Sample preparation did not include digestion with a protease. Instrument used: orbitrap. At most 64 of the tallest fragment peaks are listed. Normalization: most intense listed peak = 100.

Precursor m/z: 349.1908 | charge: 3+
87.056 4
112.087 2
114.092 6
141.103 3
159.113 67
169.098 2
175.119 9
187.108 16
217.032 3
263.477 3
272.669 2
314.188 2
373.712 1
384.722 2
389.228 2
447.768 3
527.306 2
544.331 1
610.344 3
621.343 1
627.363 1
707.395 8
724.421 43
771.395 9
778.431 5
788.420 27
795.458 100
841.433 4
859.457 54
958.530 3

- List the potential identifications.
    SVAPM(+15.99)NVRR [99%]

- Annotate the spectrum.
  y(1) (175.12) | y(4) (544.33) | y(4)(2+) (272.67) | y(6) (788.42) | y(6)(3+) (263.48) | y(7) (859.46) | y(8) (958.53) | b(2) (187.11) | y(4)-NH3 (527.31) | y(6)-CH4SO (724.42) | y(6)-NH3 (771.40) | y(7)-CH4SO (795.46) | b(2)-H2O (169.10) | a(2) (159.11) | imm(N) (87.06) | imm(R-NH3) (112.09)